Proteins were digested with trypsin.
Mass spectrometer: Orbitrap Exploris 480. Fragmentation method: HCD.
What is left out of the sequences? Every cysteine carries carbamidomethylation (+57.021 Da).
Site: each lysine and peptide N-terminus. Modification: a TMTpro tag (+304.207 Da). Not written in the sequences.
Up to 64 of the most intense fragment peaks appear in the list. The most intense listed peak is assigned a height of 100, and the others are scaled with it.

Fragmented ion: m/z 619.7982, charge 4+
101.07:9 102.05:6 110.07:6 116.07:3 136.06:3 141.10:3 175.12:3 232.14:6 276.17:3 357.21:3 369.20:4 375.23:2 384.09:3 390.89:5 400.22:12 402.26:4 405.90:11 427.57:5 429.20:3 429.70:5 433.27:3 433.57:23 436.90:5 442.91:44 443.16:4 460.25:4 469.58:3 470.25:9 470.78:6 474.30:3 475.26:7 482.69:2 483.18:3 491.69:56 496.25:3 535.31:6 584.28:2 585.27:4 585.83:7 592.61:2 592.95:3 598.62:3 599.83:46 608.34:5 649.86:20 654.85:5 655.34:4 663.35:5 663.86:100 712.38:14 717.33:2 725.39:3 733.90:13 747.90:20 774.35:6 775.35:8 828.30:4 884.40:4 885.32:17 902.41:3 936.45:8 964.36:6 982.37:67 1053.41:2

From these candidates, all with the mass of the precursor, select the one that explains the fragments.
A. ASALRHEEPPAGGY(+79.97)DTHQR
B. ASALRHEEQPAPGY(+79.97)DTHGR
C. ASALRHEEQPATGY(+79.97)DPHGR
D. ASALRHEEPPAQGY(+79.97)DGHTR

(B)
Counting the matched b and y ions gives 7 for A, 22 for B, 17 for C and 13 for D.

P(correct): 99%
Peak identities: imm(Q) 101.07, imm(E) 102.05, imm(H) 110.07, y1 175.12, y2 232.14, b7+++ 357.21, y3 369.20, b8+++ 400.22, b5++ 402.26, b9+++ 442.91, y7++ 443.16, y4 470.25, b6++ 470.78, b10+++ 475.26, y8-H2O++ 482.69, y8-NH3++ 483.18, y8++ 491.69, b7++ 535.31, y5 585.27, b8++ 599.83, b9-H2O++ 654.85, b9-NH3++ 655.34, b9++ 663.86, b10++ 712.38, b11++ 747.90, y6 828.30, y7 885.32, y8-H2O 964.36, y8 982.37, y9 1053.41